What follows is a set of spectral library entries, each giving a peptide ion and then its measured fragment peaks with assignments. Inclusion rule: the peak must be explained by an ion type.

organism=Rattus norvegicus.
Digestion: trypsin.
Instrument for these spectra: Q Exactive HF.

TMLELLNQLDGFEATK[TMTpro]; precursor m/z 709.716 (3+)
-----
120.081   100 "imm. F"
205.101   33 "a2"
233.096   32 "b2"
243.109   14 "internal-NQ"
243.134   18 "internal-LE"
277.119   9 "internal-FE"
305.215   12 "intact tag"
346.180   12 "b3"
356.193   10 "internal-LNQ"
356.218   10 "internal-LEL"
451.320   87 "y1"
457.213   8 "b4-H2O"
475.223   20 "b4"
552.368   84 "y2"
570.296   10 "b5-H2O"
588.307   17 "b5"
605.395   13 "y3-H2O"
623.406   60 "y3"
701.392   9 "b6"
734.438   18 "y4-H2O"
752.449   31 "y4"
943.493   11 "b8"
956.539   9 "y6"
1053.555   9 "y7-H2O"
1071.566   14 "y7"
-----
Match confidence: secure, 99%

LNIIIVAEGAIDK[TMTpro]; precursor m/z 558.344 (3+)
-----
171.113   6 "internal-VA"
199.181   5 "internal-II-CO"
200.139   6 "a2"
201.087   7 "internal-AE"
227.176   7 "internal-II"
228.134   35 "b2"
258.109   9 "internal-AEG"
305.215   9 "intact tag"
341.218   27 "b3"
451.320   56 "y1"
454.303   17 "b4"
566.347   100 "y2"
567.387   8 "b5"
666.455   6 "b6"
679.432   23 "y3"
732.465   22 "y4-H2O"
737.493   6 "b7"
807.491   9 "y5"
-----
Match confidence: secure, 99%